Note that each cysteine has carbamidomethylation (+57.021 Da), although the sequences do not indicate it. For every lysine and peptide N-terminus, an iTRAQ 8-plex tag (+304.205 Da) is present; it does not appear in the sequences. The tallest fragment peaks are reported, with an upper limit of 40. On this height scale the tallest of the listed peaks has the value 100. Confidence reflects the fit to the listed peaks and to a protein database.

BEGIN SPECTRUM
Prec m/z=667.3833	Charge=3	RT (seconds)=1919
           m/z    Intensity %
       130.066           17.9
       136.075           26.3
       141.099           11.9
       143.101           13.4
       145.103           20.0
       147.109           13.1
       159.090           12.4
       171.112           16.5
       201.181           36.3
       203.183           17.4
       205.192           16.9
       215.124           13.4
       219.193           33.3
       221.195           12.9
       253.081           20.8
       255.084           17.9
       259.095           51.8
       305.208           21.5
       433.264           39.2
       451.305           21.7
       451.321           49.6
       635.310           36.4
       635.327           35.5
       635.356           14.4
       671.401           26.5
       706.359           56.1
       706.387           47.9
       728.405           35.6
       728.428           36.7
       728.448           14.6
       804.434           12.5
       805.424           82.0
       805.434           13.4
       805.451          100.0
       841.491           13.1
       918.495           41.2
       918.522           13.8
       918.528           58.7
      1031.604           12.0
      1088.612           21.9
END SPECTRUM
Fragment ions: 451.32 -> y1, 671.40 -> y3, 728.43 -> y4, 433.26 -> b1, 635.33 -> b3, 706.36 -> b4, 805.43 -> b5, 918.52 -> b6, 1031.60 -> b7, 1088.61 -> b8, 136.08 -> imm. Y
Candidate peptides:
1. QSDAVLLGAIGGYK: firm, 99%
Theoretical neutral mass: 1999.1563 Da; Precursor mass error: -14.1 ppm; Precursor neutral mass: 1999.128 Da; Residues whose order the peaks leave open: S2-D3, A9-I10, G12-Y13

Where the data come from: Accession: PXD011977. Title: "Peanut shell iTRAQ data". The sample was sourced from Arachis hypogaea. Sample conditions: run type: fraction series; material: shell; extract: high-pH reversed-phase peptide fraction; itraq channels: mixed treatment conditions. Enzyme: trypsin. For these measurements the instrument was TripleTOF 5600.